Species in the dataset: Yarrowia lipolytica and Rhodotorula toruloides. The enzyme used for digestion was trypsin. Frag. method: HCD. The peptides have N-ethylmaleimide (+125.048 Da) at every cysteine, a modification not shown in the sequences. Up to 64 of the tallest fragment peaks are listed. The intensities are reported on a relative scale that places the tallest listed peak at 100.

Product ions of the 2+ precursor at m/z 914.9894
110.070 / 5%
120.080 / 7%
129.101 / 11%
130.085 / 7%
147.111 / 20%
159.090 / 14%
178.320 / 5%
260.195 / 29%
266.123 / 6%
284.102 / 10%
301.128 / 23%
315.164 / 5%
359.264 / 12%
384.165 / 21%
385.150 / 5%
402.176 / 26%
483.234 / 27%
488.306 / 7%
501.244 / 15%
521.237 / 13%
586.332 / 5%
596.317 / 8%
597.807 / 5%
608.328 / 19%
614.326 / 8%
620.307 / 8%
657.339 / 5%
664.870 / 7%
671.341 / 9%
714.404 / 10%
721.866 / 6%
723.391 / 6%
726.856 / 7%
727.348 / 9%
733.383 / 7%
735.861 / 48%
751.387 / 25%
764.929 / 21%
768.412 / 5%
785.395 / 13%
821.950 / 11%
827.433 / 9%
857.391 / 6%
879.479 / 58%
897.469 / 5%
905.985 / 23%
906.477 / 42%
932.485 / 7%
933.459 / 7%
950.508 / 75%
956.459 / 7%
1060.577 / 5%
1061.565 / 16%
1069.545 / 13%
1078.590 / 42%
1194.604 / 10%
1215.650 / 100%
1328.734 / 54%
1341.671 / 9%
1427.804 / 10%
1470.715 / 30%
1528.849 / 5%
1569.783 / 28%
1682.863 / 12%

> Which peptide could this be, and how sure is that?
1. WNTVIHQAPFFEVIK - confident

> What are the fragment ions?
147.111 -> y1, 260.195 -> y2, 359.264 -> y3, 488.306 -> y4, 1078.590 -> y9, 1215.650 -> y10, 608.328 -> y10 2+, 1328.734 -> y11, 664.870 -> y11 2+, 1427.804 -> y12, 714.404 -> y12 2+, 1528.849 -> y13, 764.929 -> y13 2+, 821.950 -> y14 2+, 301.128 -> b2, 402.176 -> b3, 501.244 -> b4, 614.326 -> b5, 751.387 -> b6, 1194.604 -> b10, 597.807 -> b10 2+, 1341.671 -> b11, 671.341 -> b11 2+, 1470.715 -> b12, 735.861 -> b12 2+, 1569.783 -> b13, 785.395 -> b13 2+, 1682.863 -> b14, 129.101 -> y1-H2O, 130.085 -> y1-NH3, 1060.577 -> y9-H2O, 1061.565 -> y9-NH3, 284.102 -> b2-NH3, 384.165 -> b3-H2O, 385.150 -> b3-NH3, 483.234 -> b4-H2O, 596.317 -> b5-H2O, 733.383 -> b6-H2O, 933.459 -> b8-NH3, 726.856 -> b12-H2O 2+, 727.348 -> b12-NH3 2+, 586.332 -> a5, 723.391 -> a6, 905.985 -> precursor-H2O 2+, 906.477 -> precursor-NH3 2+, 266.123 -> HQ internal, 315.164 -> NTV internal, 521.237 -> PFFE internal, 620.307 -> PFFEV internal, 110.070 -> imm(H), 120.080 -> imm(F), 159.090 -> imm(W)

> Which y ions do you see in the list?
y1, y2, y3, y4, y9, y10, y11, y12, y13 and y14.

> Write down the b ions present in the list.
b2, b3, b4, b5, b6, b10, b11, b12, b13 and b14.

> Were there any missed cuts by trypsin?
Zero missed sites.

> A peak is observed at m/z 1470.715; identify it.
The signal at m/z 1470.715 is annotated b12: the first 12 residues (WNTVIHQAPFFE), charge 1+.